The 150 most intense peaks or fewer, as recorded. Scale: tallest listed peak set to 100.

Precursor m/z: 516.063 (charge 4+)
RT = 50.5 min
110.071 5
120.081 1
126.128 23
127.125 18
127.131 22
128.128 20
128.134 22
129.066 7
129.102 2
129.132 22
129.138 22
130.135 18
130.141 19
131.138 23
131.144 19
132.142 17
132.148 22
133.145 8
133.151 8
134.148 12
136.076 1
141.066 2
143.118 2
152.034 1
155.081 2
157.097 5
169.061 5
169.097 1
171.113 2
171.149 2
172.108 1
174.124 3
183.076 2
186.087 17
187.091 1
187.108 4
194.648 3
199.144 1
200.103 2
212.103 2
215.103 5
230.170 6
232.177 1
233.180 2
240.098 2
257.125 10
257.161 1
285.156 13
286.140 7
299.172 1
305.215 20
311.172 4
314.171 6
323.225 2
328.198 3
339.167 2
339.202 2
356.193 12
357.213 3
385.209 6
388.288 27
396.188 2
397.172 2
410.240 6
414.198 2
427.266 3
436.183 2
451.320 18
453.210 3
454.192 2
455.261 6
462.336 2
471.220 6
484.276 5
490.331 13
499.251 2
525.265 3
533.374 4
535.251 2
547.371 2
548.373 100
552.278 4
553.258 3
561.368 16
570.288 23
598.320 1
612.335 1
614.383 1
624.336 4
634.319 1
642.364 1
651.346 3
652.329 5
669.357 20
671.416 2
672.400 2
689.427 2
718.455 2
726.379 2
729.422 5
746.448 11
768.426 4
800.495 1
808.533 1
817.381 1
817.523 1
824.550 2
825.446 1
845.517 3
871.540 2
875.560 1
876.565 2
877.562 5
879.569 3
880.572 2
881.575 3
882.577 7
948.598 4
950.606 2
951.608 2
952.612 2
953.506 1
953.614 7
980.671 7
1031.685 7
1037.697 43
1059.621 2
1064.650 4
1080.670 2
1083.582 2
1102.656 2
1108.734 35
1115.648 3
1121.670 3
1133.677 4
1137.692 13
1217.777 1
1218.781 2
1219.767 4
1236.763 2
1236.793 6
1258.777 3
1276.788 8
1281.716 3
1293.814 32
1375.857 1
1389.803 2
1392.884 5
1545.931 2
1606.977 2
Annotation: y1 +K[TMTpro] = 451.320 | y2 +P = 548.373 | y3 +K[TMTpro] = 980.671 | y4 +G = 1037.697 | y5 +A = 1108.734 | y6 +Q = 1236.793 | y7 +G = 1293.814 | y8 +V = 1392.884 | y10 +DV = 1606.977 | b2 +VG = 157.097 | b3 +Q = 285.156 | b4 +A = 356.193 | b5 +V = 455.261 | b6 +D = 570.288 | b7 +V = 669.357 | b8 +V = 768.426 | b9 +G = 825.446 | b10 +Q = 953.506 | y6-17 = 1219.767 | y7-17 = 1276.788 | y8-17 = 1375.857 | b4-17 = 339.167 | b6-18 = 552.278 | b6-17 = 553.258 | b7-18 = 651.346 | b7-17 = 652.329 | a3 = 257.161 | a4 = 328.198 | a5 = 427.266 | internal AG = 129.066 | internal AV-28 = 143.118 | internal AV = 171.113 | internal VV-28 = 171.149 | internal QA-28 = 172.108 | internal GQ = 186.087 | internal VD-28 = 187.108 | internal VV = 199.144 | internal QA = 200.103 | internal VD = 215.103 | internal GQA = 257.125 | internal AVD = 286.140 | internal QAV = 299.172 | internal VDV = 314.171 | internal AVDV = 385.209 | internal QAVD = 414.198 | internal GK[TMTpro]-28 = 462.336 | internal GK[TMTpro] = 490.331 | internal AGK[TMTpro] = 561.368 | internal QAGK[TMTpro] = 689.427 | tag ion = 305.215 | reporter = 126.128 | reporter = 127.125 | reporter = 127.131 | reporter = 128.128 | reporter = 128.134 | reporter = 129.132 | reporter = 129.138 | reporter = 130.135 | reporter = 130.141 | reporter = 131.138 | reporter = 131.144 | reporter = 132.142 | reporter = 132.148 | reporter = 133.145 | reporter = 133.151 | reporter = 134.148 | internal GQ iso1 = 187.091
Leading candidate: VGQAVDVVGQAGK[TMTpro]PK[TMTpro]
Certainty: firm, 99%
Elemental formula: C79[13C]14H159N21[15N]4O26 | Intensity explained: 75% | Backbone bonds with an ion: 13 of 14 | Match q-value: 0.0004 | Observed mass: 2060.223 Da | Order not shown by the fragments: V1-G2

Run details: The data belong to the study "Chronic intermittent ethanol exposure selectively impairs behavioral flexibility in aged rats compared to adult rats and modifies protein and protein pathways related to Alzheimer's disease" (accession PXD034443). The biological source of the sample is Rattus norvegicus. Recorded for this sample: material: hippocampus; time: young adult (8 weeks old at start); tmt mix: ethanol gavage and water gavage rats; fraction: 4. Digestion of the proteins employed trypsin. Acquired on Q Exactive HF.